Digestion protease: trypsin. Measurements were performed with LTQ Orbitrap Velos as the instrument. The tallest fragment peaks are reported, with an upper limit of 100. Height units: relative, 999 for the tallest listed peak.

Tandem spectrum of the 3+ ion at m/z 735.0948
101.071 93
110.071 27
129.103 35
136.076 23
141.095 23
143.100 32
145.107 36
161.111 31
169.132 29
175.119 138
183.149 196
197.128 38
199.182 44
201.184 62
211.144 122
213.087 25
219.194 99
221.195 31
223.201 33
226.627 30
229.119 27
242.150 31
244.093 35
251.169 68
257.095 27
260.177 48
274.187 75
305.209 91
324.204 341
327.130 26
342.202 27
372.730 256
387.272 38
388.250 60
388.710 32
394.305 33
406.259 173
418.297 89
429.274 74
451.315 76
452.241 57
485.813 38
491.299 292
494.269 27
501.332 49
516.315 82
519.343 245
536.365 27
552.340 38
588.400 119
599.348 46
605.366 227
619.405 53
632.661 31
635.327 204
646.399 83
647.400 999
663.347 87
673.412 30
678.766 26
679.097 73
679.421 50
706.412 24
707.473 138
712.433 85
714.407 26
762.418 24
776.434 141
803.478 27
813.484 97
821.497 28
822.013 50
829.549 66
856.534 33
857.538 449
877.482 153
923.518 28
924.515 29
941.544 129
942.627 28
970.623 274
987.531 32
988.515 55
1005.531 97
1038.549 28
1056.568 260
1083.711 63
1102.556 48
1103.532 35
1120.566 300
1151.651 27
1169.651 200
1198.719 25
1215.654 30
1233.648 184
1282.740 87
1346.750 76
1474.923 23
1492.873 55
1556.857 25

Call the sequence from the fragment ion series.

Since the precursor at m/z 735.0948 has charge 3+, its neutral mass is 2202.263 Da.

Take water plus a proton (19.018) as the start and read the y series from the C-terminus:
y1 175.119: +156.101 = R
y2 274.187: +99.068 = V
y3 387.272: +113.085 = L/I
y4 516.315: +129.043 = E
y5 663.347: +147.032 = M(+15.99)
y6 776.434: +113.087 = L/I
y7 877.482: +101.048 = T
y8 1005.531: +128.049 = Q
y9 1120.566: +115.035 = D
y10 1233.648: +113.082 = L/I
y11 1346.750: +113.102 = L/I
From the last y ion up to MH+: 856.52 = a gap, left open

Stepping through the b ions from the N-terminus, beginning from a proton (1.007):
b1 406.259: +405.252 = T with the terminal +304.21
b2 519.343: +113.084 = L/I
b3 647.400: +128.057 = Q
b5 857.538: +210.138 = a gap that could be L/I + P
b6 970.623: +113.085 = L/I
b7 1083.711: +113.088 = L/I
b8 1198.719: +115.008 = D

That gives [iTRAQ8plex]-TLQ[gap 210.138]LLDQTLM[Oxidation]ELVR; these steps do not settle the rest. Leu and Ile weigh the same, so both are written L.

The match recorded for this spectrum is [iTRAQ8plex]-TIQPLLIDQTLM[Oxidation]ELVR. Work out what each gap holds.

PL accounts for the 210.138 gap (calc. 210.137).
Its calculated mass is 2202.260 Da, and the precursor gives 2202.263.

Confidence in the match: high
Assignments: [(101.07, "Imm-Q"), (175.12, "y1"), (183.15, "int. PL-CO"), (211.14, "int. PL"), (229.12, "int. ID"), (242.15, "int. IQ"), (244.09, "int. DQ"), (274.19, "y2"), (342.20, "int. LID"), (387.27, "y3"), (406.26, "b1"), (494.27, "y8-H2O++"), (501.33, "b2-H2O"), (516.32, "y4"), (519.34, "b2"), (552.34, "int. PLLID"), (599.35, "y5-CH4SO"), (619.41, "a3"), (647.40, "b3"), (663.35, "y5"), (712.43, "y6-CH4SO"), (776.43, "y6"), (813.48, "y7-CH4SO"), (829.55, "a5"), (857.54, "b5"), (877.48, "y7"), (941.54, "y8-CH4SO"), (942.63, "a6"), (970.62, "b6"), (987.53, "y8-H2O"), (988.52, "y8-NH3"), (1005.53, "y8"), (1056.57, "y9-CH4SO"), (1083.71, "b7"), (1102.56, "y9-H2O"), (1103.53, "y9-NH3"), (1120.57, "y9"), (1169.65, "y10-CH4SO"), (1198.72, "b8"), (1215.65, "y10-H2O"), (1233.65, "y10"), (1282.74, "y11-CH4SO"), (1346.75, "y11"), (1492.87, "y13-CH4SO"), (1556.86, "y13")]